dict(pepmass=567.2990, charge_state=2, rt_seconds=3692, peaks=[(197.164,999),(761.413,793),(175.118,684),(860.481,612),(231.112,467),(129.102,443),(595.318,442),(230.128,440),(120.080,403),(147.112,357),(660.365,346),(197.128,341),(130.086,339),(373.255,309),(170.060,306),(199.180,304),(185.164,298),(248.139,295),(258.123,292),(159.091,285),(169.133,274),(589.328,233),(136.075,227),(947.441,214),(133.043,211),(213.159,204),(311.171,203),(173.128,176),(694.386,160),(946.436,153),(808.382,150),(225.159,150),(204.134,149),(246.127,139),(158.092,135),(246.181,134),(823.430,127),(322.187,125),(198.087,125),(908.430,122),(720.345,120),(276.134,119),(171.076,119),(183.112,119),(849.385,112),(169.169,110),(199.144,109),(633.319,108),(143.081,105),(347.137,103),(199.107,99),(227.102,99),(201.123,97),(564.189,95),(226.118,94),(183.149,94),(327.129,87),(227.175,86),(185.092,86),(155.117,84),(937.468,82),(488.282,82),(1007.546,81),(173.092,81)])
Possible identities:
#1 (+26)-LGNEVGYSIR (85%)
Bonds covered: 5 of 9
Organism: Homo sapiens
Neutral mass: 1132.583 Da
Residues the ladder does not order: L1-G2, G6-I9
Annotation:
y1 +R 175.118
y5 595.318
y6 +V 694.386
y7 +E 823.430
y8 +N 937.468
b2 +(+26)-LG 197.128
b3 +N 311.171
y1-17 158.092
a2 169.133
immonium Y 136.075

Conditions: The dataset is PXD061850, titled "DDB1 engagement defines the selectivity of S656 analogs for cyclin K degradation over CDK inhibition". Sample origin: Homo sapiens. Sample conditions: strain: OCI-AML5; material: cells. The protease used was trypsin. The mass spectrometer used was Q Exactive HF, with HCD as the fragmentation method.